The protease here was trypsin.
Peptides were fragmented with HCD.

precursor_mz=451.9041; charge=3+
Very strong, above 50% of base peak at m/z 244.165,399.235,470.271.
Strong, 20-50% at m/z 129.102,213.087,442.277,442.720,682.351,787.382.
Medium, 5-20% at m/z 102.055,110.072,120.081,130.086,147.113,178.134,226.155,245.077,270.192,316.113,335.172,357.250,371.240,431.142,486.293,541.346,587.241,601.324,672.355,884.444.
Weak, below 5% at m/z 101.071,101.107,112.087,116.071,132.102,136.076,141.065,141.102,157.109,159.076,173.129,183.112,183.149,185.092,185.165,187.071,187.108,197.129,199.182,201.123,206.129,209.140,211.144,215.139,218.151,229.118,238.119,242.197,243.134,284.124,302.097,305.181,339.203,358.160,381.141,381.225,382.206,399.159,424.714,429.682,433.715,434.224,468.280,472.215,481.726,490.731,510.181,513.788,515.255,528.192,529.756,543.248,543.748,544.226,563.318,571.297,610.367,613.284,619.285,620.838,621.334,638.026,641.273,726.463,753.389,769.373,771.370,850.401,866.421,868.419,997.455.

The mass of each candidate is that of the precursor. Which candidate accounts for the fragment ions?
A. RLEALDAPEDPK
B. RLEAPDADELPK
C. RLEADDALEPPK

RLEAPDADELPK, choice B. Ion types: b and y; matched: 7 for A, 15 for B and 8 for C.

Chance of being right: 99%
Assignments: {"b4": 470.27, "y2": 244.17, "b3": 399.24, "b6": 682.35, "a4": 442.28, "y7": 787.38, "y8++": 442.72, "int PD": 213.09, "y1-H2O": 129.10, "y6": 672.36, "y1": 147.11, "y5": 601.32, "y2-H2O": 226.16, "y4": 486.29, "y3": 357.25, "a3": 371.24, "y1-NH3": 130.09, "b2": 270.19, "imm E": 102.06, "int DE": 245.08, "int ADE": 316.11, "int DADE": 431.14, "int APD": 284.12, "int DA": 187.07, "int LE": 243.13, "int PD-CO": 185.09, "int PDADE": 528.19, "y8-H2O++": 433.72, "int PDADEL": 641.27, "int DA-CO": 159.08, "y4-H2O": 468.28, "int LP-CO": 183.15, "y7-H2O": 769.37, "b8": 868.42, "int DAD": 302.10, "b9": 997.46, "b7": 753.39, "b8-H2O": 850.40, "int LP": 211.14, "imm R-NH3": 112.09, "int LE-CO": 215.14, "b3-NH3": 382.21, "int DEL": 358.16, "imm K": 101.11, "a2": 242.20, "b3-H2O": 381.23, "y8-H2O": 866.42}